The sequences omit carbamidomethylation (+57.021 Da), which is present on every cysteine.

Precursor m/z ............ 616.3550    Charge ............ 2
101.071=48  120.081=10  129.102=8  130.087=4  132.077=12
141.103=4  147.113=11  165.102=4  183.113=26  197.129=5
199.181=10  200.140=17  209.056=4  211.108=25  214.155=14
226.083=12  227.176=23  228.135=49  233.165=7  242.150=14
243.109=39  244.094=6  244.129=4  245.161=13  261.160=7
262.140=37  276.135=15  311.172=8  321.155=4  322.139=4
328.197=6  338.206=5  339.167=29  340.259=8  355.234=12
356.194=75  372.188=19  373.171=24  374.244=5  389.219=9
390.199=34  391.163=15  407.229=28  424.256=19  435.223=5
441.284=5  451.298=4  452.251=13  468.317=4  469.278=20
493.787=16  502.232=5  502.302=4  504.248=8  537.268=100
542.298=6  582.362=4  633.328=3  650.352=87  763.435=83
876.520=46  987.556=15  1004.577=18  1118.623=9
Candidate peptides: {"LNQLIIFQDK": 0.99}
PTMs: none | Elemental formula: C57H94N14O16 | Calculated monoisotopic mass: 1230.6972 Da | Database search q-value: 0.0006 | Peptide ends: one end was not made by the enzyme
Ion assignments: 147.11: y1, 262.14: y2, 390.20: y3, 537.27: y4, 650.35: y5, 763.44: y6, 876.52: y7, 1004.58: y8, 1118.62: y9, 228.14: b2, 356.19: b3, 469.28: b4, 582.36: b5, 129.10: y1-H2O, 130.09: y1-NH3, 244.13: y2-H2O, 372.19: y3-H2O, 373.17: y3-NH3, 633.33: y5-NH3, 987.56: y8-NH3, 493.79: y8-H2O(2+), 211.11: b2-NH3, 339.17: b3-NH3, 452.25: b4-NH3, 200.14: a2, 328.20: a3, 441.28: a4, 199.18: internal-LI-CO, 214.16: internal-QL-CO, 227.18: internal-LI, 233.17: internal-IF-CO, 242.15: internal-QL, 243.11: internal-NQ, 244.09: internal-QD, 261.16: internal-IF, 276.14: internal-FQ, 340.26: internal-LII, 355.23: internal-QLI, 374.24: internal-IIF, 389.22: internal-IFQ, 391.16: internal-FQD, 468.32: internal-QLII, 502.30: internal-IIFQ, 504.25: internal-IFQD, 101.07: immonium Q, 120.08: immonium F

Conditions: Species of origin: Plasmodium falciparum 3D7. Recorded for this sample: material: schizonts (in human erythrocytes); extract: anti-HA immunoprecipitate, SDS-PAGE gel band; fraction: gel band J. Protein cleavage by trypsin. Instrument and fragmentation method: Orbitrap Fusion Lumos, HCD.